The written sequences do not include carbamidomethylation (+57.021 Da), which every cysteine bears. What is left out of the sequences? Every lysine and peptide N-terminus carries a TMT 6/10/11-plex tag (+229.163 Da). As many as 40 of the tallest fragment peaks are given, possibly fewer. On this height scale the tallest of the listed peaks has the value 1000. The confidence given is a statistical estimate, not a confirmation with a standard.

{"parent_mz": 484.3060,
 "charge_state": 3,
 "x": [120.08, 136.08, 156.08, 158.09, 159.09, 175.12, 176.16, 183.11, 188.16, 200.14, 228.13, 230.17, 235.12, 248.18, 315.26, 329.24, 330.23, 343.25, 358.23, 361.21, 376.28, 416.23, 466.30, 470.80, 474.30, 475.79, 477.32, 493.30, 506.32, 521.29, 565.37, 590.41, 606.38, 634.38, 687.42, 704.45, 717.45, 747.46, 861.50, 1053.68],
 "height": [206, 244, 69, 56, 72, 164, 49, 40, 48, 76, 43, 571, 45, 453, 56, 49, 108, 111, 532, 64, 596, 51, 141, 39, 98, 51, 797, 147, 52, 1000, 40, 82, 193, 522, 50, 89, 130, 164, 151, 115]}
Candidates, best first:
- QYILNITK (confident)
PTMs: only the fixed ones
Formula: C62[13C]8H117N13[15N]2O17
Bonds covered: 7 of 7
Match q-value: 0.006
Precursor neutral mass: 1449.896 Da
Order not shown by the fragments: none
Fragment assignments: 521.29 b2, 477.32 y2, 376.28 y1, 230.17 tag ion, 358.23 b1, 634.38 b3, 136.08 imm. Y, 606.38 a3, 747.46 b4, 861.50 b5, 493.30 a2, 330.23 a1, 704.45 y4, 590.41 y3, 200.14 int. LN-CO, 687.42 y4-NH3, 228.13 int. LN

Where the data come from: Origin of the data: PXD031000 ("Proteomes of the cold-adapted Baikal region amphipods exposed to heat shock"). The sample: organism: Eulimnogammarus cyaneus; material: whole body; mixed conditions: heat shock (24.6 °C, 24 h), control 6 °C before and after exposition, pooled reference. Proteolysis was carried out with trypsin. Acquired on Q Exactive. Multiply charged fragments may be listed at their singly charged m/z, since the data were charge-deconvoluted.